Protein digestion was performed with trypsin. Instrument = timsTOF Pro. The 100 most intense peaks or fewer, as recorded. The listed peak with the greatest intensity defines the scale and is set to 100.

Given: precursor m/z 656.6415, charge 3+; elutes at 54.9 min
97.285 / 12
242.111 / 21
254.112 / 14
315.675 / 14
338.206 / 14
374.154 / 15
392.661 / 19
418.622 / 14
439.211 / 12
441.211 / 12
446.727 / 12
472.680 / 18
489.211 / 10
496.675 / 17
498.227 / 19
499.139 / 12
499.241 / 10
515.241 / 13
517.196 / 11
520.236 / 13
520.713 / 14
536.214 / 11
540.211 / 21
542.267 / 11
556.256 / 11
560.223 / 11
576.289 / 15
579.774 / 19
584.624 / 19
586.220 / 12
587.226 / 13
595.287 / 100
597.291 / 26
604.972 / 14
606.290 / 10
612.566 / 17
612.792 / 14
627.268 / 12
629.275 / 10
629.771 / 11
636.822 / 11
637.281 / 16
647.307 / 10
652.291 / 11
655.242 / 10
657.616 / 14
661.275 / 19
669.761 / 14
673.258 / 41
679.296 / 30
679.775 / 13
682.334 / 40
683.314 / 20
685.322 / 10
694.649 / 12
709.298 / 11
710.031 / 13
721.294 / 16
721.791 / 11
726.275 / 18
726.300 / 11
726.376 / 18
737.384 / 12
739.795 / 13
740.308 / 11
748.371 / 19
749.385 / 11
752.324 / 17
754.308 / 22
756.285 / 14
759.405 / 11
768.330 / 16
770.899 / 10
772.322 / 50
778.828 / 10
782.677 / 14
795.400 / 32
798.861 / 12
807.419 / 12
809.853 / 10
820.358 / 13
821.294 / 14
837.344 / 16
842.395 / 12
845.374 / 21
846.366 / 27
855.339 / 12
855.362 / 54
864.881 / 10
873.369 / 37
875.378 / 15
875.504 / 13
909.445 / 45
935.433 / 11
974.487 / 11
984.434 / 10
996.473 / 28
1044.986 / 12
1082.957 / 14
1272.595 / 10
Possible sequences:
* GHFEDSVTVSNLSPGMYK (99%)
Mods: none
Calculated monoisotopic mass: 1966.9095 Da
Mass error: -3.5 ppm
Order not fixed by the main ion series: G1-D5, L12-S13, M16-K18
Ions assigned:
242.111  internal-SPG
441.211  y3
498.227  y4
586.220  b5
595.287  y5
673.258  b6
754.308  b7-H2O
772.322  b7
795.400  y7
845.374  a8
855.362  b8-H2O
873.369  b8
909.445  y8
996.473  y9